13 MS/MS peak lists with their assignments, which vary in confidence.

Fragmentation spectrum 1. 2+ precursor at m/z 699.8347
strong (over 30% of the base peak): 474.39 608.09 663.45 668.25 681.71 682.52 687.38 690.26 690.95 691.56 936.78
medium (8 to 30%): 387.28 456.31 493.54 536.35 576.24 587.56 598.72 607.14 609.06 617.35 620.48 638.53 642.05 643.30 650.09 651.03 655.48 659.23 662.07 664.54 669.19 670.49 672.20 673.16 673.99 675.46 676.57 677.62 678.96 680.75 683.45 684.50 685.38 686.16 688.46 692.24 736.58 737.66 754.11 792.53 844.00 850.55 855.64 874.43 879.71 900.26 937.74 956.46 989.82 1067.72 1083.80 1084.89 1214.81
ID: IAM[+15.9949]MGSEGLTSASK
Assignment confidence: toss-up, 50%
Competing matches: IAMM[+15.9949]GSEGLTSASK, toss-up, 45%
Fragment matches, taking the likeliest candidate: 493.54 [y5], 663.45 [y7], 792.53 [y8], 879.71 [y9], 936.78 [y10], 1067.72 [y11], 1214.81 [y12], 608.09 [y12²⁺], 736.58 [b7], 690.95 [precursor-H2O²⁺], 937.74 [y10 isotope]

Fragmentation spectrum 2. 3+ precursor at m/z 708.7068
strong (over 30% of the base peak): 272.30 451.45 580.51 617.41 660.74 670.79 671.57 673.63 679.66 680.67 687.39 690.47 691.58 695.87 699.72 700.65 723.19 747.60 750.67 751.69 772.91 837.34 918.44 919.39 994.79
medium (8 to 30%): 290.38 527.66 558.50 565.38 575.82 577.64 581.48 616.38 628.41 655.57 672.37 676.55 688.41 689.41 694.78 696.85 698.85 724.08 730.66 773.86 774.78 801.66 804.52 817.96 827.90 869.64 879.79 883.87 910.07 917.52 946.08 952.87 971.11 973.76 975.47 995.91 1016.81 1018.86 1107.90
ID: GYDQLLNLVLDEAVEYLR as its M+1 isotope
Assignment confidence: near certain, 99%
Calculated mass: 2122.0946 Da
Share of listed intensity explained: 43%
Fragment matches: 451.45 [y3], 580.51 [y4], 679.66 [y5], 750.67 [y6], 879.79 [y7], 994.79 [y8], 1107.90 [y9], 660.74 [y11²⁺], 577.64 [b5], 690.47 [b6], 804.52 [b7], 917.52 [b8], 1016.81 [b9], 565.38 [b10²⁺], 687.39 [b12²⁺], 723.19 [b13²⁺], 837.34 [b15²⁺], 975.47 [b17²⁺], 581.48 [y4 isotope], 680.67 [y5 isotope], 691.58 [b6 isotope], 995.91 [y8 isotope]

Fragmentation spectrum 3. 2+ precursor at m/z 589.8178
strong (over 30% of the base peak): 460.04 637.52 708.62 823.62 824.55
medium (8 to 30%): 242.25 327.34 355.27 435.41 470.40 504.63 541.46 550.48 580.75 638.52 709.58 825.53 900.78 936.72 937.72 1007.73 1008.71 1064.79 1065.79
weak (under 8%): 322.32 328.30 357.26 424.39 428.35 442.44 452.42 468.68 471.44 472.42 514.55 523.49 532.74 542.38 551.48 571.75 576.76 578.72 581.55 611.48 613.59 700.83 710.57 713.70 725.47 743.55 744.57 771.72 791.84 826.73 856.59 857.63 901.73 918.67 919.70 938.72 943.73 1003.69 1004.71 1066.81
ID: IGALDASDLFR as its M+1 isotope
Assignment confidence: near certain, 99%
Calculated mass: 1176.6139 Da
Share of listed intensity explained: 72%
Fragment matches: 322.32 [y2], 435.41 [y3], 550.48 [y4], 637.52 [y5], 708.62 [y6], 823.62 [y7], 936.72 [y8], 1007.73 [y9], 504.63 [y9²⁺], 1064.79 [y10], 242.25 [b3], 470.40 [b5], 541.46 [b6], 743.55 [b8], 856.59 [b9], 1003.69 [b10], 918.67 [y8-H2O], 460.04 [y8-H2O²⁺], 452.42 [b5-H2O], 523.49 [b6-H2O], 725.47 [b8-H2O], 327.34 [a4], 442.44 [a5], 580.75 [precursor-H2O²⁺], 471.44 [b5 isotope], 542.38 [b6 isotope], 551.48 [y4 isotope], 638.52 [y5 isotope], 744.57 [b8 isotope], 824.55 [y7 isotope], 1065.79 [y10 isotope]

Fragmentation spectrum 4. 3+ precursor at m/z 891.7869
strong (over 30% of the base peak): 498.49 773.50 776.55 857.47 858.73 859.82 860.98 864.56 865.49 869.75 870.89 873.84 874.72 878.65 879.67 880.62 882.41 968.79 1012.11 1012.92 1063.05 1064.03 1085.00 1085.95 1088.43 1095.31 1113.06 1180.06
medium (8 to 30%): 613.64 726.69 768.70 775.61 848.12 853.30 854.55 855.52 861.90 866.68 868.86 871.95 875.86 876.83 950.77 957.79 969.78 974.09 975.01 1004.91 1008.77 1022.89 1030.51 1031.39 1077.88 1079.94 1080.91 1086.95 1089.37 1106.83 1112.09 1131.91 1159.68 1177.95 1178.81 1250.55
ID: LTHTNGSEM[+15.9949]VINVEYNQLDPLLR as its M+1 isotope
Assignment confidence: toss-up, 60%
Competing matches: another sequence or form, toss-up, 40%
Fragment matches: 498.49 [y4], 726.69 [y6], 854.55 [y7], 968.79 [y8], 853.30 [b15²⁺], 974.09 [b17²⁺], 1030.51 [b18²⁺], 1088.43 [b19²⁺], 969.78 [y8 isotope]

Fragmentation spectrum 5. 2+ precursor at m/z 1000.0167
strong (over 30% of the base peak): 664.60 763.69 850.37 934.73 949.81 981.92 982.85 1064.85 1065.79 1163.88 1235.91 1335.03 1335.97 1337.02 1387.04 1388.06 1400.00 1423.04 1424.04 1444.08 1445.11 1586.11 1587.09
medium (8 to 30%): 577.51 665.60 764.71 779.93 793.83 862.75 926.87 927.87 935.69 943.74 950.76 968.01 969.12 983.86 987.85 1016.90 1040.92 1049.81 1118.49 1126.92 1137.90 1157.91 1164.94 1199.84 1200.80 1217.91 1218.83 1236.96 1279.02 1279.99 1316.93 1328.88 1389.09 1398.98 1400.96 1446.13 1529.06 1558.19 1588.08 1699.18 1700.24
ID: IWIYSGDVDSVVSTLSTR as its M+1 isotope
Assignment confidence: near certain, 99%
Calculated mass: 1997.0106 Da
Share of listed intensity explained: 59%
Fragment matches: 577.51 [y5], 664.60 [y6], 763.69 [y7], 862.75 [y8], 949.81 [y9], 1064.85 [y10], 1163.88 [y11], 1279.02 [y12], 1335.97 [y13], 1423.04 [y14], 1586.11 [y15], 793.83 [y15²⁺], 1699.18 [y16], 850.37 [y16²⁺], 934.73 [b8], 1049.81 [b9], 1235.91 [b11], 1335.03 [b12], 1217.91 [b11-H2O], 1316.93 [b12-H2O], 665.60 [y6 isotope], 764.71 [y7 isotope], 935.69 [b8 isotope], 950.76 [y9 isotope], 1065.79 [y10 isotope], 1164.94 [y11 isotope], 1218.83 [b11-H2O isotope], 1236.96 [b11 isotope], 1279.99 [y12 isotope], 1337.02 [y13 isotope], 1424.04 [y14 isotope], 1587.09 [y15 isotope], 1700.24 [y16 isotope]

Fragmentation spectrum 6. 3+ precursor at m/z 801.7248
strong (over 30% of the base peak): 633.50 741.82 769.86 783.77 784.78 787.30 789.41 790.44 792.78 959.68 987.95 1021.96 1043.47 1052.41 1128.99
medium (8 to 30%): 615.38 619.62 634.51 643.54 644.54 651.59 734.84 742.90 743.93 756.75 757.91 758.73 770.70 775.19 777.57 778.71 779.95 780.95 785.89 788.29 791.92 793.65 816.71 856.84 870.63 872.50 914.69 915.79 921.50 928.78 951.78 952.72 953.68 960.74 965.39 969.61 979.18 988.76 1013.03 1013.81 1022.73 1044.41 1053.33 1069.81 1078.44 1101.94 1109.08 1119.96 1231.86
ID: WIEFDDDRPIPQ[+0.9840]REEDITK
Assignment confidence: likely, 80%
Competing matches: another sequence or form, long shot, 20%
Fragment matches: 615.38 [y10²⁺], 741.82 [y12²⁺], 856.84 [y14²⁺], 914.69 [y15²⁺], 987.95 [y16²⁺], 1052.41 [y17²⁺], 1109.08 [y18²⁺], 921.50 [b7], 1021.96 [b16²⁺], 1078.44 [b17²⁺], 1128.99 [b18²⁺], 872.50 [y7-H2O]

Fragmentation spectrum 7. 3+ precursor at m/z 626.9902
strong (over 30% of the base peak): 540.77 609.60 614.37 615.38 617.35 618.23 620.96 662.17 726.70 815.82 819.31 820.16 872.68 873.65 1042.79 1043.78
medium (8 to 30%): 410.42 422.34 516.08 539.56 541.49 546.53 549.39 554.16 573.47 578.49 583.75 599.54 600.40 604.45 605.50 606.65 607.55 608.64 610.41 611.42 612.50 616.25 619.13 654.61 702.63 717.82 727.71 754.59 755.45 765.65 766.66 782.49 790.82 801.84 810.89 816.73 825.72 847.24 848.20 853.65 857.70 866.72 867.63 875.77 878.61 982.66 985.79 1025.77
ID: QLGQESEVELDIDKFK as its M+1 isotope
Assignment confidence: near certain, 99%
Calculated mass: 1876.9418 Da
Share of listed intensity explained: 25%
Fragment matches: 422.34 [y3], 878.61 [y7], 618.23 [y10²⁺], 662.17 [y11²⁺], 726.70 [y12²⁺], 819.31 [y14²⁺], 875.77 [y15²⁺], 866.72 [b15²⁺ or y15-H2O²⁺], 620.96 [precursor-H2O³⁺]

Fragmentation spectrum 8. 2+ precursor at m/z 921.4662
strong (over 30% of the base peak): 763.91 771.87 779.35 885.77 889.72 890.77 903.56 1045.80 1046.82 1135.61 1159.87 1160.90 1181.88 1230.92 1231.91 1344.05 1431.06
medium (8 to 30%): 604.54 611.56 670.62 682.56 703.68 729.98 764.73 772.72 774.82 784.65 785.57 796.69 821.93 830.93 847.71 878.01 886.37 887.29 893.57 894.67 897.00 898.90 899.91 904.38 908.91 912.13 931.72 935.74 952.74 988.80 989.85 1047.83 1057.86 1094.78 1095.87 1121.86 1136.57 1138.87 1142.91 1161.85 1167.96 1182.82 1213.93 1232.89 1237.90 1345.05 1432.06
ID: FAVNDISYFNPDTPLK as its M+1 isotope
Assignment confidence: toss-up, 45%
Competing matches: another sequence or form, toss-up, 55%
Fragment matches: 670.62 [y6], 784.65 [y7], 847.71 [y15²⁺], 912.13 [precursor-H2O²⁺], 785.57 [y7 isotope]

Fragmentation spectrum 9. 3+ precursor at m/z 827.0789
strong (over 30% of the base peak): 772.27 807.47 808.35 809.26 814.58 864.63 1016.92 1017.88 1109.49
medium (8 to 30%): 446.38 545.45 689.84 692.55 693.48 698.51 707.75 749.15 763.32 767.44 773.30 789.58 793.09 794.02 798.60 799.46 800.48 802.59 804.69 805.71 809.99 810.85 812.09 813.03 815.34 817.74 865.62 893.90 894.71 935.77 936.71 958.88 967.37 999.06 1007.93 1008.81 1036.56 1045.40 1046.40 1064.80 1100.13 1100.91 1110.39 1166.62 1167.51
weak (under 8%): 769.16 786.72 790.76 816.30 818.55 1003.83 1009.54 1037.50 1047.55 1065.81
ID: KQ[+0.9840]AGPATVELTSTEEAGDFVGQNK as its M+1 isotope
Assignment confidence: likely, 75%
Competing matches: KQAGPATVELTSTEEAGDFVGQNK as its M+2 isotope, long shot, 15%
Fragment matches, taking the likeliest candidate: 446.38 [y4], 545.45 [y5], 692.55 [y6], 807.47 [y7], 864.63 [y8], 798.60 [y15²⁺], 772.27 [b15²⁺], 1016.92 [b20²⁺], 1109.49 [b22²⁺], 1166.62 [b23²⁺ or y23-H2O²⁺], 865.62 [y8 isotope]

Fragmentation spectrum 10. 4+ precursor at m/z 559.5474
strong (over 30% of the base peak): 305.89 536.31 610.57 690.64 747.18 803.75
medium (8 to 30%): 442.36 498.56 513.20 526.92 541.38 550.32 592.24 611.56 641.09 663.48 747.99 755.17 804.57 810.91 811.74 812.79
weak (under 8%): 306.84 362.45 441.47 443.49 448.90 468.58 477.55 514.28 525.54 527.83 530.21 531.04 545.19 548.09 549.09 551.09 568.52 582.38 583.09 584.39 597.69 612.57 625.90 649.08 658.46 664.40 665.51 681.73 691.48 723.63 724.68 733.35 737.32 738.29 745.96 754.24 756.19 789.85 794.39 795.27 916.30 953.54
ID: no reliable match

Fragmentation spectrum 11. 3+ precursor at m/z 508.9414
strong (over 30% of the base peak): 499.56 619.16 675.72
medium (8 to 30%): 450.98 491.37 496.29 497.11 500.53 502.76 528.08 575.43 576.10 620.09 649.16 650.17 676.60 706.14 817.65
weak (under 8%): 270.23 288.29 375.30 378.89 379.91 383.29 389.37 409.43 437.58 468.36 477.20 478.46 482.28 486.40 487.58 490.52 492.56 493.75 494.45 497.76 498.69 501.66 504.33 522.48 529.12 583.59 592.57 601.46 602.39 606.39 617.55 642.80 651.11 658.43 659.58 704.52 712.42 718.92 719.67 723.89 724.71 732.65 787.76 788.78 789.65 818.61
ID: SSISYIDGDKGILR as its M+1 isotope
Assignment confidence: near certain, 99%
Calculated mass: 1522.7991 Da
Share of listed intensity explained: 34%
Fragment matches: 575.43 [y10²⁺], 450.98 [y12³⁺], 619.16 [y11²⁺ or b12²⁺], 675.72 [y12²⁺ or b13²⁺], 502.76 [precursor-H2O³⁺]

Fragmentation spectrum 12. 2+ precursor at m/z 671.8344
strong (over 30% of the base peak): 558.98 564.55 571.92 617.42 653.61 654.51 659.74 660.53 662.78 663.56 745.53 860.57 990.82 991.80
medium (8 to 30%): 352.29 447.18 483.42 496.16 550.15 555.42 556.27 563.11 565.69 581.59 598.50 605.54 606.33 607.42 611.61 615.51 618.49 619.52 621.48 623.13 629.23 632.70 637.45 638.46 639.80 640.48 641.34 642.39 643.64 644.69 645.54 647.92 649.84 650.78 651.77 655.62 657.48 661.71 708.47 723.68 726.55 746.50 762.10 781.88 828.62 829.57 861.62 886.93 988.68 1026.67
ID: LLQQN[+0.9840]GAPEESR
Assignment confidence: near certain, 99%
Calculated mass: 1341.6525 Da
Share of listed intensity explained: 29%
Fragment matches: 617.42 [y5], 745.53 [y7], 860.57 [y8], 988.68 [y9], 558.98 [y10²⁺], 615.51 [y11²⁺], 483.42 [b4], 598.50 [b5], 726.55 [b7], 637.45 [b6-H2O], 662.78 [precursor-H2O²⁺], 618.49 [y5 isotope], 746.50 [y7 isotope], 861.62 [y8 isotope]

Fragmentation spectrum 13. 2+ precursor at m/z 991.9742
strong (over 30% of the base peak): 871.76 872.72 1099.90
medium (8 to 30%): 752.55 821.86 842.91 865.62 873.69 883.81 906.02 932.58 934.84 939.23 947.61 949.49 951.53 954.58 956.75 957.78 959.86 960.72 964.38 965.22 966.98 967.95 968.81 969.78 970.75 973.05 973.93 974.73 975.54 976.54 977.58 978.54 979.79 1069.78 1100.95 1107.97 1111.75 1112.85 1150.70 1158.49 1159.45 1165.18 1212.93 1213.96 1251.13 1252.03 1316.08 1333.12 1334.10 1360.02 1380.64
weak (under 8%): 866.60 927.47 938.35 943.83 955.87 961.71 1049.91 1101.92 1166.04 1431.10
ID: ESYGDAM[+15.9949]IIDPWGSVVAR as its M+1 isotope
Assignment confidence: toss-up, 50%
Competing matches: another sequence or form, toss-up, 50%
Fragment matches: 871.76 [y8], 1099.90 [y10], 1212.93 [y11], 1360.02 [y12], 1431.10 [y13], 1111.75 [b10], 752.55 [b7-H2O], 865.62 [b8-H2O], 872.72 [y8 isotope], 1100.95 [y10 isotope], 1112.85 [b10 isotope], 1213.96 [y11 isotope]

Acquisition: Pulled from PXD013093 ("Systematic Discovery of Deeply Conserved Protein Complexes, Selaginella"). Sample organism: Selaginella moellendorffii. Proteolysis: trypsin. The measurements were made on Orbitrap Fusion Lumos. Low-resolution MS/MS; allow 0.5 m/z on fragment masses.